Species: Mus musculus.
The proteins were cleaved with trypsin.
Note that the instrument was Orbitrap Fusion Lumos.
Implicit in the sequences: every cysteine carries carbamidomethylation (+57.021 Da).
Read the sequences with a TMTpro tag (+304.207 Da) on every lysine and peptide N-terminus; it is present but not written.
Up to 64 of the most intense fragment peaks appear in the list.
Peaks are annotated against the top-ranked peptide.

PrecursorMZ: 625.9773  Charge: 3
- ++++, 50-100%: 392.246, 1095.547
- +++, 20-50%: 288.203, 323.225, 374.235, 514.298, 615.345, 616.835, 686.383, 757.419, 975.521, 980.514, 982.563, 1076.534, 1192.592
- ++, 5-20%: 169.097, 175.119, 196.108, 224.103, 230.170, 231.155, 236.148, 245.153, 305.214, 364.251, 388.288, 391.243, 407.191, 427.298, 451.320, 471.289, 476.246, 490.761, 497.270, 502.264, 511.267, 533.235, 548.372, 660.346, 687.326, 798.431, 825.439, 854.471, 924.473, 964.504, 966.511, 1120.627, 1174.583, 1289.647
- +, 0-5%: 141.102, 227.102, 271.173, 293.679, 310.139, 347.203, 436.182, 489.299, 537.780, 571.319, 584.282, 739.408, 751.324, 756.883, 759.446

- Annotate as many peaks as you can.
  392.246,b1
1095.547,y11-H3PO4
686.383,y6
757.419,y7
1192.592,y12-H3PO4
514.298,y4
980.514,y10-H3PO4
288.203,y2
615.345,y5
497.270,y4-NH3
175.119,y1
1289.647,y13-H3PO4
924.473,b7-H3PO4
854.471,y8
798.431,b5
305.214,whole tag
407.191,internal-PPPD
364.251,a1
471.289,b2-H2O
490.761,y10-H3PO4 2+
169.097,internal-PA
489.299,b2
310.139,internal-PPD
227.102,internal-PE
141.102,internal-PA-CO
271.173,y2-NH3
739.408,y7-H2O

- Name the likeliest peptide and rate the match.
  SPPPDGS(+79.97)PAATPEIR 99%

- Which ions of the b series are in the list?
  b1, b2 and b5.

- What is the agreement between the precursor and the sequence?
  Error 0.0 ppm vs. calculated m/z 625.9773.